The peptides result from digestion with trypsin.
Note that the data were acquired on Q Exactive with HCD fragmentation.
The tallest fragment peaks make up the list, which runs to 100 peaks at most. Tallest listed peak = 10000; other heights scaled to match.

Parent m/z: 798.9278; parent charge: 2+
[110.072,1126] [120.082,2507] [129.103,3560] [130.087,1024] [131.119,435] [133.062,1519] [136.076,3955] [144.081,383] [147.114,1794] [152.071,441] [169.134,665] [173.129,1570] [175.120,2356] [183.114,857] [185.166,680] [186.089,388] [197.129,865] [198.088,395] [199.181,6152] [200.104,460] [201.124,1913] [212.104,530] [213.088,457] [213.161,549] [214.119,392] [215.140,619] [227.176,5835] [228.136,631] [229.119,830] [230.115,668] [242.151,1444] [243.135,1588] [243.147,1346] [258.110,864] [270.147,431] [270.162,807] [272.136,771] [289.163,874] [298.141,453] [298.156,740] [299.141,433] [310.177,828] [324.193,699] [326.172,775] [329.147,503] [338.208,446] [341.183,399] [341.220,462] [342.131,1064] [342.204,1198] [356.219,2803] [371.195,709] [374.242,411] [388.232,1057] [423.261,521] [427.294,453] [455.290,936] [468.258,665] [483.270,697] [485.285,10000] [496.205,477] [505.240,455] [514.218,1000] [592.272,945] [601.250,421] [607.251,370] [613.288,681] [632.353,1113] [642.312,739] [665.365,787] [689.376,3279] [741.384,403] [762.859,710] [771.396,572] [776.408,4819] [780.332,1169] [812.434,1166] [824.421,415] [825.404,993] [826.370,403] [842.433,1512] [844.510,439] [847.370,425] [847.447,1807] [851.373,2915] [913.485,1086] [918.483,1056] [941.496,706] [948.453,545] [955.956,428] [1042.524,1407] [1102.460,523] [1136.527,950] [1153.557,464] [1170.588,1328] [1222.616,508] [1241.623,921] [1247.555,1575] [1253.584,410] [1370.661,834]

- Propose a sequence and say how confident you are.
  - ILEAQETFYQQVK: 99%

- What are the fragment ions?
  120.082 [F immonium] | 129.103 [y1-H2O] | 130.087 [y1-NH3] | 136.076 [Y immonium] | 147.114 [y1] | 199.181 [a2] | 227.176 [b2] | 329.147 [internal EAQ] | 338.208 [b3-H2O] | 356.219 [b3] | 374.242 [y3] | 665.365 [y5] | 812.434 [y6] | 913.485 [y7] | 1042.524 [y8] | 1153.557 [y9-NH3] | 1170.588 [y9] | 1241.623 [y10] | 1370.661 [y11]